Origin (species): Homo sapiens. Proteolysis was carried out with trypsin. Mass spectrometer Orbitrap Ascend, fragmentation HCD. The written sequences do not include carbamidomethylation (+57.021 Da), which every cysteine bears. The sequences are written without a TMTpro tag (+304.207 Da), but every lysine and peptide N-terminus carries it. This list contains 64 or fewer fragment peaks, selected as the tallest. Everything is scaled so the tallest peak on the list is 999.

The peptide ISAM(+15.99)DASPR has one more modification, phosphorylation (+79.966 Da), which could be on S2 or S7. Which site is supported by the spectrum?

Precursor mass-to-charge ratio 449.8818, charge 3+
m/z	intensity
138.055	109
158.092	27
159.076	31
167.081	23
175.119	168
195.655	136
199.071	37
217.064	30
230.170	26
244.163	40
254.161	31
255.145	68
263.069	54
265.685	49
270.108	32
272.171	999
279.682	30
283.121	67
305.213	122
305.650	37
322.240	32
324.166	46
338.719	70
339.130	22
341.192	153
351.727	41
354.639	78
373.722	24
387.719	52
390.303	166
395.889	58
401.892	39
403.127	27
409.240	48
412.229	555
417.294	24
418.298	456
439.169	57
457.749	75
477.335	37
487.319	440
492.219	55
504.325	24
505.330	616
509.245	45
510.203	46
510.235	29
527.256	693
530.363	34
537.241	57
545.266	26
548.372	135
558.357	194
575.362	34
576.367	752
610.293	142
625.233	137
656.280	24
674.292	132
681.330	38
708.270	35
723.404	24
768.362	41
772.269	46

It is S7, and not S2, that fits b2+ at 505.330, b3+ at 576.367 and y5+ at 625.233. The modification lies on S7, hence ISAM(+15.99)DAS(+79.97)PR.

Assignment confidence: 99%
Identified fragments:
m/z 158.09: y1-NH3+
m/z 159.08: internal SA
m/z 175.12: y1+
m/z 254.16: y2-H2O+
m/z 255.15: y2-NH3+
m/z 263.07: internal M(+15.99)D
m/z 272.17: y2+
m/z 305.21: cleaved tag
m/z 341.19: y3-H3PO4+
m/z 390.30: a1+
m/z 412.23: y4-H3PO4+
m/z 418.30: b1+
m/z 439.17: y3+
m/z 477.34: a2+
m/z 487.32: b2-H2O+
m/z 505.33: b2+
m/z 510.20: y4+
m/z 527.26: y5-H3PO4+
m/z 548.37: a3+
m/z 558.36: b3-H2O+
m/z 576.37: b3+
m/z 625.23: y5+
m/z 674.29: y6-H3PO4+
m/z 708.27: y6-CH4SO+
m/z 723.40: b4+
m/z 772.27: y6+